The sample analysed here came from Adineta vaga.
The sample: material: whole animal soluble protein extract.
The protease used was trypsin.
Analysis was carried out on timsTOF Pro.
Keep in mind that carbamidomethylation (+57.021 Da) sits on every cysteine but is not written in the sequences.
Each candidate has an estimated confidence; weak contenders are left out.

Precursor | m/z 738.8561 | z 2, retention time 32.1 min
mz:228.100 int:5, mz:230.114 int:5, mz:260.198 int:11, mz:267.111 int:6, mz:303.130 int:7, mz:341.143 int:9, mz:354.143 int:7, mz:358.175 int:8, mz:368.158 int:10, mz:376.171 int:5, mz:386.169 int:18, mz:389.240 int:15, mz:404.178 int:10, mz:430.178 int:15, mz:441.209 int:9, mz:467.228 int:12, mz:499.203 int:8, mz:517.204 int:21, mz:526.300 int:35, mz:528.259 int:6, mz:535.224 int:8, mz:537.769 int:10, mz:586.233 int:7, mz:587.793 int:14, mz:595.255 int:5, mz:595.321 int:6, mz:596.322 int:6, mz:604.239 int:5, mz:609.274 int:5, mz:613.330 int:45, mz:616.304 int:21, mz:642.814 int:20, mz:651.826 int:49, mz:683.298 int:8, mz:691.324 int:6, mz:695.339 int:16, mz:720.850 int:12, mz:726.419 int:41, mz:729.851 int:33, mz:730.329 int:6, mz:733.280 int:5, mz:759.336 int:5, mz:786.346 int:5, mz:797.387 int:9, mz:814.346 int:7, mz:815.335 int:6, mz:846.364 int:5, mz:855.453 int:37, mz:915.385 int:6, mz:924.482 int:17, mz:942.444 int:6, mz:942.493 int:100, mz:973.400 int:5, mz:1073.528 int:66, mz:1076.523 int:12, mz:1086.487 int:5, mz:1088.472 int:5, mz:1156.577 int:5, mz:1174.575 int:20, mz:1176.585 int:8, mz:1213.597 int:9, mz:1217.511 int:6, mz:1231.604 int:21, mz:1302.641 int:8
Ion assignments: 228.10 b3-H2O | 230.11 int(AGT) | 260.20 y2 | 267.11 int(HE) | 303.13 b4 | 354.14 int(SHE) | 386.17 b5-H2O | 389.24 y3 | 404.18 b5 | 467.23 int(ELSH) | 517.20 b6-H2O | 526.30 y4 | 528.26 y9-H2O^2+ | 535.22 b6 | 587.79 y10^2+ | 595.32 y5-H2O | 604.24 b7-H2O | 613.33 y5 | 616.30 y11^2+ | 642.81 y12-H2O^2+ | 651.83 y12^2+ | 695.34 y13^2+ | 726.42 y6 | 729.85 parent-H2O^2+ | 733.28 b8-H2O | 846.36 b9-H2O | 855.45 y7 | 924.48 y8-H2O | 942.49 y8 | 1073.53 y9 | 1088.47 b11 | 1156.58 y10-H2O | 1174.58 y10 | 1213.60 y11-H2O | 1217.51 b12 | 1231.60 y11 | 1302.64 y12
Likeliest peptide: SSAGTMSELSHELK
Probability correct: 0.99
PTMs: none; Calculated mass: 1475.6926 Da; Precursor mass error: +3.4 ppm; Share of listed intensity explained: 78%; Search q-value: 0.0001; Order not fixed by the main ion series: L13-K14